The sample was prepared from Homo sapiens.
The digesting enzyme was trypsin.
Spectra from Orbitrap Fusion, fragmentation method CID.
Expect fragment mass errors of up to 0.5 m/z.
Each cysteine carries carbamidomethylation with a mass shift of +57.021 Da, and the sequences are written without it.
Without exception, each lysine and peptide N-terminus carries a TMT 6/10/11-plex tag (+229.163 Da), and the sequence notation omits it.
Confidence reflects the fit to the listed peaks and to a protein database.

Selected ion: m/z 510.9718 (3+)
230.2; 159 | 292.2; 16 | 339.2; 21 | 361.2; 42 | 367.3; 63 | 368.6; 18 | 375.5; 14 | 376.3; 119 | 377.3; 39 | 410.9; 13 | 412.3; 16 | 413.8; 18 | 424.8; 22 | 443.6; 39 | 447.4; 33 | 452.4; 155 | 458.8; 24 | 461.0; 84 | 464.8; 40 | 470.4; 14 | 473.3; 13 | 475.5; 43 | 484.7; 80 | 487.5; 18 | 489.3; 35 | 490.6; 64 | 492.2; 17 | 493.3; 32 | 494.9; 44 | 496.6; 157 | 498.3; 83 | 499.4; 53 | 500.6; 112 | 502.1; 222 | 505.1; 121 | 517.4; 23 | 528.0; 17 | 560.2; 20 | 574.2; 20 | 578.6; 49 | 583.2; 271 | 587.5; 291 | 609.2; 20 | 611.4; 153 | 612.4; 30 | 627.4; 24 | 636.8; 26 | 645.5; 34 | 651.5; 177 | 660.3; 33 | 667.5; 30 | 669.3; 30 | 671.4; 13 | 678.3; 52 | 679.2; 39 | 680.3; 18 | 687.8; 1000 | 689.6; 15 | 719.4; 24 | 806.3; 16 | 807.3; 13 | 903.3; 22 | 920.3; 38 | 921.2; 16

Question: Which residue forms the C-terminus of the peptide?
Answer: Lysine (K).

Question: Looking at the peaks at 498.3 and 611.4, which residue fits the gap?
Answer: Gap of 113.1 observed, consistent with residue mass 113.1 for leucine or isoleucine (L/I).

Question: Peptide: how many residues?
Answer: It contains 9 residues.

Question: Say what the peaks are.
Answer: 339.2 a1 | 367.3 b1 | 376.3 y1 | 377.3 y1 13C | 461.0 y6^2 | 498.3 b2 | 500.6 b7^2 | 505.1 p-18^3 | 517.4 y7^2 | 578.6 b8^2 | 583.2 y8^2 | 611.4 b3 | 612.4 b3 13C

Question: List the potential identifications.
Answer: HMLPSGFRK (secure)

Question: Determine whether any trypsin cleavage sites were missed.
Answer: The sequence shows 1: after R8.